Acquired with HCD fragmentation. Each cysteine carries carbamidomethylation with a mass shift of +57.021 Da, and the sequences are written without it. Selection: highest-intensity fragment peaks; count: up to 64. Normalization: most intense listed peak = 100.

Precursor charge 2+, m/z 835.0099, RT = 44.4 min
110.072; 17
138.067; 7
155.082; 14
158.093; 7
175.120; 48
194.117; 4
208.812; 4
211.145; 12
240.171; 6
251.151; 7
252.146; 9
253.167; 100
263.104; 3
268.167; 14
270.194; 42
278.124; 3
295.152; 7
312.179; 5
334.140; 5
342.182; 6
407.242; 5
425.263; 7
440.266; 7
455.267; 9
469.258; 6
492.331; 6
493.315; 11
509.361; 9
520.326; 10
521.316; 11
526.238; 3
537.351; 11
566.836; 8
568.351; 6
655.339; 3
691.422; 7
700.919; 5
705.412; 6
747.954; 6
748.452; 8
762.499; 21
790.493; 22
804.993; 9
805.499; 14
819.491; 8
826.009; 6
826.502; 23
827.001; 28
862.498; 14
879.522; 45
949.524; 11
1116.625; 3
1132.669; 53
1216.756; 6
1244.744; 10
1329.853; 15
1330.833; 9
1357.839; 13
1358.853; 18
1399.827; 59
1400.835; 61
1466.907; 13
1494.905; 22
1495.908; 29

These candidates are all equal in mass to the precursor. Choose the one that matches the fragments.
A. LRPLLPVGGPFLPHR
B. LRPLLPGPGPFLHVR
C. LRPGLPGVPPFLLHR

C. Looking at matched b and y ions, we get 7 for A, 5 for B and 16 for C.

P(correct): 0.99
Interpreted peaks:
Imm-H: 110.072
internal PG: 155.082
y1-NH3: 158.093
y1: 175.120
internal LP: 211.145
internal LH: 251.151
b2-NH3: 253.167
internal PGL: 268.167
b2: 270.194
y2-NH3: 295.152
y2: 312.179
internal PPF: 342.182
b4-NH3: 407.242
y3: 425.263
y7(2+): 440.266
internal PPFL: 455.267
a5: 509.361
b5-NH3: 520.326
y4-NH3: 521.316
b5: 537.351
y10(2+): 566.836
internal PPFLL: 568.351
b7: 691.422
internal PPFLLH: 705.412
b14(2+): 747.954
b14(2+)+i: 748.452
a8: 762.499
b8: 790.493
p-H2O(2+): 826.009
p-NH3(2+): 826.502
p-NH3(2+)+i: 827.001
y7-NH3: 862.498
y7: 879.522
y10: 1132.669
a12: 1216.756
b12: 1244.744
a13: 1329.853
b13: 1357.839
b13+i: 1358.853
y13: 1399.827
y13+i: 1400.835
a14: 1466.907
b14: 1494.905
b14+i: 1495.908